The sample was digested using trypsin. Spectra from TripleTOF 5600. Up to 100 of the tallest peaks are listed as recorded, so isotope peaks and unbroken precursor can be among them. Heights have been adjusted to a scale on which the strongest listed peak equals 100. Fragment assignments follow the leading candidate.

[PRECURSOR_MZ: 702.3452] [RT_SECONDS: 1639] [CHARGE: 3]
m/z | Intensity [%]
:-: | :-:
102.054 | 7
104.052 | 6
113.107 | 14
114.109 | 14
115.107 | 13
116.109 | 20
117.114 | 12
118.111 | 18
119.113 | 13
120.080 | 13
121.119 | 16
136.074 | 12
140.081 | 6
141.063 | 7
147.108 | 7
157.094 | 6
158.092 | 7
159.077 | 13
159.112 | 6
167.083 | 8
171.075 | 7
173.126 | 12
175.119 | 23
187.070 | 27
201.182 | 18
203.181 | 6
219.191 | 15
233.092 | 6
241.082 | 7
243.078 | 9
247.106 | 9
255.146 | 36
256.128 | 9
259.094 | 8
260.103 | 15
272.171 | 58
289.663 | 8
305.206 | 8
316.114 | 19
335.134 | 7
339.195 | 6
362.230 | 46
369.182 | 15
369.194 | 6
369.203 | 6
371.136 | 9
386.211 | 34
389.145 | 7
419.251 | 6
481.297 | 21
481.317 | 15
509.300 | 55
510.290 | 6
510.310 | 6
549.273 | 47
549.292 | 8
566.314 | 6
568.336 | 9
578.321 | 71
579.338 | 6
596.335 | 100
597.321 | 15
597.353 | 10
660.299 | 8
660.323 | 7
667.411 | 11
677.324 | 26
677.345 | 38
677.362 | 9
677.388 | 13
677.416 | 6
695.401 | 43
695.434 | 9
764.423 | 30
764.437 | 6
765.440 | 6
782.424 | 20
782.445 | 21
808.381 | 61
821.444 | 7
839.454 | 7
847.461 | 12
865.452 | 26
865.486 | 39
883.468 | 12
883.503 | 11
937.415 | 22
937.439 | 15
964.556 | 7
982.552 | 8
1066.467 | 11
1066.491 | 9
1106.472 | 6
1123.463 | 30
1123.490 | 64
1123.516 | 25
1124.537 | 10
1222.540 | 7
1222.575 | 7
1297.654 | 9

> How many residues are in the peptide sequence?
Residues: 16.

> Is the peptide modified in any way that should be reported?
Yes. Modification list: an iTRAQ 8-plex tag on the N-terminus.

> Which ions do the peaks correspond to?
175.119 y1, 272.171 y2, 386.211 y3, 549.273 y4, 677.345 y5, 808.381 y6, 937.415 y7, 1066.467 y8, 1123.490 y9, 1222.540 y10, 362.230 b1, 509.300 b2, 596.335 b3, 695.401 b4, 782.445 b5, 883.468 b6, 982.552 b7, 1297.654 b10, 158.092 y1-NH3, 255.146 y2-NH3, 369.194 y3-NH3, 660.299 y5-NH3, 1106.472 y9-NH3, 578.321 b3-H2O, 677.388 b4-H2O, 764.423 b5-H2O, 865.486 b6-H2O, 964.556 b7-H2O, 481.297 a2, 568.336 a3, 667.411 a4, 159.077 int(GE-CO), 187.070 int(GE), 241.082 int(EE-H2O), 259.094 int(EE), 316.114 int(GEE), 371.136 int(EMQ-H2O), 389.145 int(EMQ), 102.054 imm(E), 104.052 imm(M), 136.074 imm(Y), 113.107 reporter ion, 114.109 reporter ion, 115.107 reporter ion, 116.109 reporter ion, 117.114 reporter ion, 118.111 reporter ion, 119.113 reporter ion, 121.119 reporter ion

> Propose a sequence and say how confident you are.
#1 (itraq8)-GFSVSTVGEEMQYNPR (99%)

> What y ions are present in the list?
y1, y2, y3, y4, y5, y6, y7, y8, y9 and y10.

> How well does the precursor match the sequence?
Calculated m/z: 702.3473; error: -3.1 ppm.